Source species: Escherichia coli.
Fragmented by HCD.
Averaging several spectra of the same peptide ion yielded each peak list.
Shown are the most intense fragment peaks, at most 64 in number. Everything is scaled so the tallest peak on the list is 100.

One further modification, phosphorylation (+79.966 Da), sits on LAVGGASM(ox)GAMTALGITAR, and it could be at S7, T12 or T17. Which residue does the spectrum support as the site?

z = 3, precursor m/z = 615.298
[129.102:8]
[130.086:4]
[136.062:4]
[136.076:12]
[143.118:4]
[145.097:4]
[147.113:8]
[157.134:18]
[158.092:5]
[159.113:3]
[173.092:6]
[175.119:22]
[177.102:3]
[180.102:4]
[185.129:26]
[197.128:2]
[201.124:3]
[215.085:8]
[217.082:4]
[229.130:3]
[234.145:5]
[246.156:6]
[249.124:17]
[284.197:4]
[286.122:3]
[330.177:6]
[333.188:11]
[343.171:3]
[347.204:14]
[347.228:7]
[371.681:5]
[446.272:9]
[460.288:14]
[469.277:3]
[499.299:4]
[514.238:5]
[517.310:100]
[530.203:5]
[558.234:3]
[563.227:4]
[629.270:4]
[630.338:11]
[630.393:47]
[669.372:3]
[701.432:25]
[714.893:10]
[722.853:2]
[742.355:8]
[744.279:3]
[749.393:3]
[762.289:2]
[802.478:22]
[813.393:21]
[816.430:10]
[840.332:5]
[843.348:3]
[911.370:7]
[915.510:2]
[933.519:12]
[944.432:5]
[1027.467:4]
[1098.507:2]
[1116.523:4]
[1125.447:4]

Localized to S7: LAVGGAS(ph)M(ox)GAMTALGITAR. Looking at y8+ at 802.478, b10+ at 911.370 and y9+ at 933.519, the match is with S7, not with T12. S7 accounts for y5+ at 517.310, y6+ at 630.393 and y7+ at 701.432, which T17 cannot do.

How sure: 0.99
Marked peaks: 175.119 = y1+, 246.156 = y2+, 347.204 = y3+, 460.288 = y4+, 517.310 = y5+, 630.393 = y6+, 701.432 = y7+, 802.478 = y8+, 933.519 = y9+, 185.129 = b2+, 284.197 = b3+, 469.277 = b6+, 840.332 = b9+, 911.370 = b10+, 158.092 = y1-NH3+, 229.130 = y2-NH3+, 330.177 = y3-NH3+, 499.299 = y5-H2O+, 915.510 = y9-H2O+, 742.355 = b9-H3PO4+, 813.393 = b10-H3PO4+, 944.432 = b11-H3PO4+, 1125.447 = b12-H2O+, 1116.523 = b13-H3PO4+, 157.134 = a2+, 145.097 = internal TA-CO, 173.092 = internal TA